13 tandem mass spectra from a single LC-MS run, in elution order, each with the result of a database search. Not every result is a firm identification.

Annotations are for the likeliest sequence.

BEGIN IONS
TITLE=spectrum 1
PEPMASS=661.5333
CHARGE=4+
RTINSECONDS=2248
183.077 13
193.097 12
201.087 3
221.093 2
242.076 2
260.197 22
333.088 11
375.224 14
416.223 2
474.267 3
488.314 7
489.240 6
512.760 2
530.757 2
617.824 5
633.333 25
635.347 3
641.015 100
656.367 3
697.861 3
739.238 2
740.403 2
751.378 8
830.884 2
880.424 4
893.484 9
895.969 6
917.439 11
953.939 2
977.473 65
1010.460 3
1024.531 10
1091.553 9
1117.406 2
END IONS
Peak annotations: 260.197: y(2); 375.224: y(3); 488.314: y(4); 1091.553: y(10); 917.439: y(17)++; 1010.460: y(19)++; 739.238: b(7)
Putative peptide: AGYDGC[Carbamidomethyl]DASSSTENHSDGDTKIDLK
Posterior probability: 90%

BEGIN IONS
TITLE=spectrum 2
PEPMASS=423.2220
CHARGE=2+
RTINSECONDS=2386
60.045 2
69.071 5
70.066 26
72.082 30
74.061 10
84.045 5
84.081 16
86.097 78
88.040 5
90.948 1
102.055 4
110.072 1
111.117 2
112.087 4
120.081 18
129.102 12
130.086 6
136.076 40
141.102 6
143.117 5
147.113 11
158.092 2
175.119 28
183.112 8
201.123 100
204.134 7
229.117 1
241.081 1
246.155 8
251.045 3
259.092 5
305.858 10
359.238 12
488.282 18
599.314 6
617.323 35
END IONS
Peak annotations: 175.119: y(1); 246.155: y(2); 359.238: y(3); 488.282: y(4); 617.323: y(5); 229.117: b(2); 158.092: y(1)-NH3; 599.314: y(5)-H2O; 88.040: a(1); 201.123: a(2); 241.081: internal EE-H2O; 259.092: internal EE; 84.045: Imm-E-H2O; 86.097: Imm-L/I; 102.055: Imm-E; 112.087: Imm-R-NH3
Putative peptide: DLEEIAR
Posterior probability: 85%
Alternatives: something else [15%]

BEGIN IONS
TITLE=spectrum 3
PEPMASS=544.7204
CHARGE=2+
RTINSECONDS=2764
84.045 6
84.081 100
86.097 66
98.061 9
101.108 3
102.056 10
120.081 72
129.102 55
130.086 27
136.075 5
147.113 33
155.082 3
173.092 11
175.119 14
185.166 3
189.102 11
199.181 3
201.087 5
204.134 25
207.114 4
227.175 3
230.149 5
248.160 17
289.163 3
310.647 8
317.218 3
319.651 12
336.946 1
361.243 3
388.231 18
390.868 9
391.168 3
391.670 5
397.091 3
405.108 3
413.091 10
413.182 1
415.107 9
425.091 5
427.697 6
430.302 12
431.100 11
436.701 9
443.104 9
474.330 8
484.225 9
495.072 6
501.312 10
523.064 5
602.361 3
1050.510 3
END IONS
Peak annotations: none
Putative peptide: none found

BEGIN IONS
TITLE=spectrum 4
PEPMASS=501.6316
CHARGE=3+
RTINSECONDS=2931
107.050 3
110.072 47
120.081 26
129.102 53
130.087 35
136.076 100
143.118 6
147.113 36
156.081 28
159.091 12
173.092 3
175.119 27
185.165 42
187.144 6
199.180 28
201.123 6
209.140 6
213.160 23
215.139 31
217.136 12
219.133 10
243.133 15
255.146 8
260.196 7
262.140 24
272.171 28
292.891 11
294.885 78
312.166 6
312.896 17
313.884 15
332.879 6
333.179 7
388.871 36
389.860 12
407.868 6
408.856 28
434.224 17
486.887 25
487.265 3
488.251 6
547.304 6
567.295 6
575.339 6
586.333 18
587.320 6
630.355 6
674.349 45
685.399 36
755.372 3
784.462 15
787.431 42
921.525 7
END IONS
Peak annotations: none
Putative peptide: no confident match

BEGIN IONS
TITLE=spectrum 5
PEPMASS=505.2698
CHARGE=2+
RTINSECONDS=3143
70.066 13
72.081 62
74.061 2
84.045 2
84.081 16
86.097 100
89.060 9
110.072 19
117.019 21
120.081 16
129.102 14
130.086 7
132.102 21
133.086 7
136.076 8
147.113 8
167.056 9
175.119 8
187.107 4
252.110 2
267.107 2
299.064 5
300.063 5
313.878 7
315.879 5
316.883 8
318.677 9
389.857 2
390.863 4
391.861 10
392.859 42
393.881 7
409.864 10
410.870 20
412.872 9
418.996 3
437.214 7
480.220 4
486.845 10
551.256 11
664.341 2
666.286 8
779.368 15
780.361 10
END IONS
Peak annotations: none
Putative peptide: no reliable match

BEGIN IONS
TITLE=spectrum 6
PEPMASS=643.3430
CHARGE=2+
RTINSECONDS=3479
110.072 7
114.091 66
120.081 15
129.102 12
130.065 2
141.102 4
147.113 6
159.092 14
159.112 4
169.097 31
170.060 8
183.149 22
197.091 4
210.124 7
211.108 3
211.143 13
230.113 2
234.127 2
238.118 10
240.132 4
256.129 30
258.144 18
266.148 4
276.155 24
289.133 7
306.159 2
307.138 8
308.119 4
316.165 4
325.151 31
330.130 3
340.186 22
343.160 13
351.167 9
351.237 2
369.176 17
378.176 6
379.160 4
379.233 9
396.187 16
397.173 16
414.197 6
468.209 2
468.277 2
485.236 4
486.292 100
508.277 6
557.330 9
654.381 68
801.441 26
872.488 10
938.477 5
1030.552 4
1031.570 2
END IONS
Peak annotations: none
Putative peptide: no confident match

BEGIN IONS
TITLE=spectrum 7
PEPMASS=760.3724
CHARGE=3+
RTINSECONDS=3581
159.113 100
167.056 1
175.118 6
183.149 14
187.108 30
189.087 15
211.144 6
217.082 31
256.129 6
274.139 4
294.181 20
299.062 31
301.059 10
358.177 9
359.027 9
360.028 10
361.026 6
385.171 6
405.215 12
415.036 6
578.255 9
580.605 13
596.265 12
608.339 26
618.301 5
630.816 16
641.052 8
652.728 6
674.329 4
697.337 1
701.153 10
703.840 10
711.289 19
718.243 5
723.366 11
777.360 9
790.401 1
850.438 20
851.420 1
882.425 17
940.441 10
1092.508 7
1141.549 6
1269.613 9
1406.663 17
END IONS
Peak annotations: none
Putative peptide: none found

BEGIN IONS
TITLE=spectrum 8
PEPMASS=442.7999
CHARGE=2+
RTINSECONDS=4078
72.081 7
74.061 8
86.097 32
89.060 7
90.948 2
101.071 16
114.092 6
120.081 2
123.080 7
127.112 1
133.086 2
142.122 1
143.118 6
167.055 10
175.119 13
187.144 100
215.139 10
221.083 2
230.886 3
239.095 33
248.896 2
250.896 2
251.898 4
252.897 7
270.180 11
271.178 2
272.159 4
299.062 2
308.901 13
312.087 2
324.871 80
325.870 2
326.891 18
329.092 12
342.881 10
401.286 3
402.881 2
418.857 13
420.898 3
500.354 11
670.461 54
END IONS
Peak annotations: 175.119: y(1); 401.286: y(3); 500.354: y(4); 670.461: y(6); 215.139: b(2); 272.159: b(3); 271.178: y(2)-NH3; 74.061: a(1); 187.144: a(2); 270.180: internal GLV; 72.081: Imm-V; 86.097: Imm-L/I
Putative peptide: TLGLVLLR
Posterior probability: 65%
Alternatives: something else [35%]

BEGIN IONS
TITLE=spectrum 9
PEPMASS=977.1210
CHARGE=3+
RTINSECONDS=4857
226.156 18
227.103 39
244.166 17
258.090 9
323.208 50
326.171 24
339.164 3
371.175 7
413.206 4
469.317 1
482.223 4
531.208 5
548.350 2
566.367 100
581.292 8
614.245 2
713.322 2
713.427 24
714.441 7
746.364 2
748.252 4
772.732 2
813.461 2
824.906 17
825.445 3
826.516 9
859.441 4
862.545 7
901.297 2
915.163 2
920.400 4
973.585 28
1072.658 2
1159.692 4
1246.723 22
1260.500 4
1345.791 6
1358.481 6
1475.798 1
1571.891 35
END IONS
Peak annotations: none
Putative peptide: unassigned

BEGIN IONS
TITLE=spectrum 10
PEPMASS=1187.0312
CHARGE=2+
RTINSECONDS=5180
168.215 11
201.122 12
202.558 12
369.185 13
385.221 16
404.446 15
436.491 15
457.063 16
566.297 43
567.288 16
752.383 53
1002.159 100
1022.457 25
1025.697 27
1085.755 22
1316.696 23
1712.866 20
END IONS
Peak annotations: none
Putative peptide: no peptide assigned

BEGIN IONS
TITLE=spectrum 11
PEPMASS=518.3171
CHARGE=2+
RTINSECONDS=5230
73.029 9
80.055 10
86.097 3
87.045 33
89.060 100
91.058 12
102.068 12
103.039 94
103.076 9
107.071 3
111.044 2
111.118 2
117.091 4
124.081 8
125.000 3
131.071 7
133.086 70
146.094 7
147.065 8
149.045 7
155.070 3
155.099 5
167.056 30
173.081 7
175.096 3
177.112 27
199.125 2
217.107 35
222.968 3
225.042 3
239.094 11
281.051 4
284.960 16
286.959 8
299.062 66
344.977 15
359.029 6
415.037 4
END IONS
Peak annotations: none
Putative peptide: not identified

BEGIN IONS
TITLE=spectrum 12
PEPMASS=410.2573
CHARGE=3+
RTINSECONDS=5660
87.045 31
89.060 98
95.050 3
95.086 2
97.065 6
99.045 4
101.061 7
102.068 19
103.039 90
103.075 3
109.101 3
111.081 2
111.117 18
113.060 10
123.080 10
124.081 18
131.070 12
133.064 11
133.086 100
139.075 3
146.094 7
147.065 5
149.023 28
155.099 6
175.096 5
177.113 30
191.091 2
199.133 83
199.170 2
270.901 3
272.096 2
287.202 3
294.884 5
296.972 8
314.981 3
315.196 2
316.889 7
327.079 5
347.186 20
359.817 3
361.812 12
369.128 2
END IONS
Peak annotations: none
Putative peptide: no confident match

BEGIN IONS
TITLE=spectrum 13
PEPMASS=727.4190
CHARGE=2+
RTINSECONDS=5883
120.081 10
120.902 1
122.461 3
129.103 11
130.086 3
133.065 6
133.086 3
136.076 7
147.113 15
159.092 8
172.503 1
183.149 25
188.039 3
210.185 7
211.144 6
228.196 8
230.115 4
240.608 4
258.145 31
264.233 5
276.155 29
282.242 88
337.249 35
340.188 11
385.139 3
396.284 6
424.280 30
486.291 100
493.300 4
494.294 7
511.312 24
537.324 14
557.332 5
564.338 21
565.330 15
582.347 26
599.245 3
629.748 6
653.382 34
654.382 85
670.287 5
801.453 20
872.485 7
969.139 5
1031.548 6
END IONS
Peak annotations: none
Putative peptide: no reliable match

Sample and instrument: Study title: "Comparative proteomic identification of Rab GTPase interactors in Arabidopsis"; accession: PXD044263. The sample derives from Arabidopsis thaliana. Conditions of this sample: strain: Col-0; material: roots; treatment: naphthyl acetic acid; dose: 5 µM; time: 3 days after treatment (17 days growth); medium: 0.3x Murashige and Skoog, 1% sucrose, liquid; extract: anti-GFP co-immunoprecipitation of crosslinked microsomes. Proteolytic enzyme: trypsin. Instrument of acquisition: Q Exactive.